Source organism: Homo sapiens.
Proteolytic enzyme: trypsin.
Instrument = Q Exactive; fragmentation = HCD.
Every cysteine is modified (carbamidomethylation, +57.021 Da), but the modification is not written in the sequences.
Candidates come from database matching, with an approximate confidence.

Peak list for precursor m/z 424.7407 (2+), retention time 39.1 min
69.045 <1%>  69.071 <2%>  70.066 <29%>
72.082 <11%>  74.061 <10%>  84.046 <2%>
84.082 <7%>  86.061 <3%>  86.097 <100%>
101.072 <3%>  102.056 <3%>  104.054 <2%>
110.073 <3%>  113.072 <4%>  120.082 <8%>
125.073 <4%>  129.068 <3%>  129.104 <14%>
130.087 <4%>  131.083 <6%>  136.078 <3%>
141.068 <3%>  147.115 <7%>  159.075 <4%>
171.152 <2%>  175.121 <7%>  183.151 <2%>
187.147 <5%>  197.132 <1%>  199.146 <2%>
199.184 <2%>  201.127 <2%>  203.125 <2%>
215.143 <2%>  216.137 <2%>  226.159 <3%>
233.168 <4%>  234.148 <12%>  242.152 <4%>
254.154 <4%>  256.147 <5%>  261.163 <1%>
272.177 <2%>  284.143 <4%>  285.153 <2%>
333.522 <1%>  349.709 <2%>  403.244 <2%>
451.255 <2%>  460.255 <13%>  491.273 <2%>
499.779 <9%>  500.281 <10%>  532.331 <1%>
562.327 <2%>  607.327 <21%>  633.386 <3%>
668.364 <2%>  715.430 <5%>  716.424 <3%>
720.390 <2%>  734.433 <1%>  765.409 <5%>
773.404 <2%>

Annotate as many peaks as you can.
mz,ion
175.121,y1+
272.177,y2+
460.255,y4+
607.327,y5+
242.152,b2+
101.072,a1+
233.168,internal IF-CO
261.163,internal IF
70.066,P immonium
74.061,T immonium
84.046,Q-NH3 immonium
86.097,L/I immonium
120.082,F immonium

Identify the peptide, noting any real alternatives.
QIFSTPR
Confidence: good
Alternatives: none in contention

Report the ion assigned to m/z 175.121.
The peak at m/z 175.121 is y1+: the last residue (R), charge 1+.

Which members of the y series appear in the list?
y1, y2, y4 and y5.